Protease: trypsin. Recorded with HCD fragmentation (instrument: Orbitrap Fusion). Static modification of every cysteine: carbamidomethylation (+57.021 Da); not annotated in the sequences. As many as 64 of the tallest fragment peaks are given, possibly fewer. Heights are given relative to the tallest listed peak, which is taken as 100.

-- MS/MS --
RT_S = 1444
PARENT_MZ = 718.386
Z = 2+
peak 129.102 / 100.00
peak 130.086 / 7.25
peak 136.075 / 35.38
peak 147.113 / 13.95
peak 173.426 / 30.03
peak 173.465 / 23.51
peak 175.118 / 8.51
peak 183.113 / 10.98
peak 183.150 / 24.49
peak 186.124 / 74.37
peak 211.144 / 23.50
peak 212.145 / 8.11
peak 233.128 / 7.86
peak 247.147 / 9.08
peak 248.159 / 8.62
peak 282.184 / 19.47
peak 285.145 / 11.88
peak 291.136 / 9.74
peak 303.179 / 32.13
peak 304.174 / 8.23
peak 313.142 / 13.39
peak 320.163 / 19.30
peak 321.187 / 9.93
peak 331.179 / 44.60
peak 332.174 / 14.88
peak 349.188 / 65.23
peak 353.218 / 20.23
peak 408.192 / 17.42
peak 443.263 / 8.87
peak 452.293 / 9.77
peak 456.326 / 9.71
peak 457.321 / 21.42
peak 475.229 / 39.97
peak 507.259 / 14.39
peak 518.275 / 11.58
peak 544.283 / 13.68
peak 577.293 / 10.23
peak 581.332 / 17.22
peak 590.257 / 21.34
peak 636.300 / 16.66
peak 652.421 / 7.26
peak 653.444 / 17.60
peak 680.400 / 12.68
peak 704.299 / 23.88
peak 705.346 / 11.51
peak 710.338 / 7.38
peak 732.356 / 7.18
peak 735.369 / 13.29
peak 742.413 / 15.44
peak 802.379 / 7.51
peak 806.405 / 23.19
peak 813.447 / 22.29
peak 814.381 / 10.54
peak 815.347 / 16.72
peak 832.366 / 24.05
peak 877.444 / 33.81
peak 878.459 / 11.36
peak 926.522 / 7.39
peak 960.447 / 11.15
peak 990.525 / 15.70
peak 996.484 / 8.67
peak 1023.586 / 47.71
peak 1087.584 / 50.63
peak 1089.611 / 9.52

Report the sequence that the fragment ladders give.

Since the precursor at m/z 718.386 has charge 2+, its neutral mass is 1434.757 Da.

Reading from the C-terminal end, the y series starts at water plus a proton (19.018):
y1 147.113: +128.095 = K
y3 408.192: +261.079 = perhaps C(+57.02) + T, or M(+15.99) + N (order unknown)
y4 507.259: +99.067 = V
y5 636.300: +129.041 = E
y6 735.369: +99.069 = V
y7 806.405: +71.036 = A
y8 877.444: +71.039 = A
y9 990.525: +113.081 = L/I
y10 1087.584: +97.059 = P
What remains between the final y ion and the whole peptide (MH+)? 348.18 = a gap, left open

b-ion series, N-terminus onward, starting at 1.007 (a proton):
b2 186.124: +185.117 = perhaps G + K (order unknown)
b3 349.188: +163.064 = Y

The steps fix [gap 185.117]YPLAAVEV[gap 261.079]K, where a mass stands for residues that they leave open. Any L could be I.

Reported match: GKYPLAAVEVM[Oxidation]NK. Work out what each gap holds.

GK accounts for the 185.117 gap (calc. 185.116).
M[Oxidation]N accounts for the 261.079 gap (calc. 261.078).
The whole peptide comes to 1434.754 Da, against 1434.757 measured.

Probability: 0.99
Peak assignments:
y1 +K	147.113
y3 +M[Oxidation]N	408.192
y4 +V	507.259
y5 +E	636.300
y6 +V	735.369
y7 +A	806.405
y8 +A	877.444
y9 +L	990.525
y10 +P	1087.584
b2 +GK	186.124
b3 +Y	349.188
y1-H2O	129.102
y1-NH3	130.086
y4-CH4SO	443.263
y7-CH4SO	742.413
y8-CH4SO	813.447
y10-CH4SO	1023.586
b3-H2O	331.179
a3	321.187
internal-PLAA	353.218
internal-PLAAVE	581.332
immonium Y	136.075